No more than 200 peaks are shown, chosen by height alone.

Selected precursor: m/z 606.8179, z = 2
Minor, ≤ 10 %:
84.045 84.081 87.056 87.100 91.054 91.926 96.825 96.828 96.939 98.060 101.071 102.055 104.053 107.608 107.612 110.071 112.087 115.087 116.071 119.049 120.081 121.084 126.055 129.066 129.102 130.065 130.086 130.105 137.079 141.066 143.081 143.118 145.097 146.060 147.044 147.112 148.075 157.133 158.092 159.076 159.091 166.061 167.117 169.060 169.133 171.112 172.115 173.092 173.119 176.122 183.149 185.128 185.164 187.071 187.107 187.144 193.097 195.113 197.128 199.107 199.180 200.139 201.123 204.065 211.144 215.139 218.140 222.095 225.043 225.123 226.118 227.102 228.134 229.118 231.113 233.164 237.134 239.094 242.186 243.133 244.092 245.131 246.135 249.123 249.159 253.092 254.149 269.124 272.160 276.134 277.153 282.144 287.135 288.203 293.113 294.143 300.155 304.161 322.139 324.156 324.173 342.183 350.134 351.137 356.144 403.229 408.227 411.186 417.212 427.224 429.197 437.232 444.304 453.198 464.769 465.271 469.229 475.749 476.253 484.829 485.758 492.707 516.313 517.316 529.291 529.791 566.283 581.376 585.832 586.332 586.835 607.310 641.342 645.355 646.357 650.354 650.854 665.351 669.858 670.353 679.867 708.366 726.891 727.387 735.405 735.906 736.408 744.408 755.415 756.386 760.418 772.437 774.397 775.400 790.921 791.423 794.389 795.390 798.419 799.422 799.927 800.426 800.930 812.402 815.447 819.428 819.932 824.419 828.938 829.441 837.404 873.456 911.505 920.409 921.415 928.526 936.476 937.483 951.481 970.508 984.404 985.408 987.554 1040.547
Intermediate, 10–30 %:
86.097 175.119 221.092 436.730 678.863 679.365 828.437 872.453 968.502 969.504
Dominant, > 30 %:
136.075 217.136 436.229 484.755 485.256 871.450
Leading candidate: MLPPEELLDR [confident]
Calculated mass: 1211.6220 Da; Bond coverage: 7 of 9; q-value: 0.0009; Source protein: Glutamate--tRNA ligase (gltX, B5Y7R0); Observed mass: 1211.621 Da; Order taken from the database: M1-L2, L8-D9
Peaks accounted for:
84.045 → E-H2O immonium
86.097 → L/I immonium
87.100 → L/I immonium isotope
102.055 → E immonium
104.053 → M immonium
112.087 → R-NH3 immonium
158.092 → y1-NH3+
167.117 → int PP-CO
175.119 → y1+
176.122 → y1+ isotope
183.149 → int LP-CO
195.113 → int PP
199.107 → int PE-CO
201.123 → int LD-CO
211.144 → int LP
215.139 → int EL-CO
217.136 → a2+
218.140 → a2+ isotope
225.123 → int EL-H2O
227.102 → int PE
229.118 → int LD
243.133 → int EL
245.131 → b2+
246.135 → b2+ isotope
324.156 → int PPE
324.173 → b3-H2O+
342.183 → b3+
356.144 → int PEE
403.229 → y3+
427.224 → y7-H2O++
436.229 → y7++
436.730 → y7++ isotope
437.232 → y7++ 2nd isotope
453.198 → int PPEE
469.229 → int PEEL
475.749 → y8-H2O++
484.755 → y8++
485.256 → int EELL
516.313 → y4+
517.316 → y4+ isotope
566.283 → int PPEEL
645.355 → y5+
646.357 → y5+ isotope
679.365 → int PPEELL
756.386 → y6-H2O+
774.397 → y6+
775.400 → y6+ isotope
871.450 → y7+
872.453 → y7+ isotope
873.456 → y7+ 2nd isotope
951.481 → y8-NH3+
968.502 → y8+
969.504 → y8+ isotope
970.508 → y8+ 2nd isotope

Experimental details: Recorded for this sample: organism: SEM1b microbial consortium (Ruminiclostridium thermocellum, Coprothermobacter proteolyticus, Methanothermobacter thermautotrophicus and others); material: cells from culture; medium: spruce cellulose medium; time: 18 h. Cleavage enzyme: trypsin. Spectra were acquired by HCD fragmentation; the instrument was Q Exactive.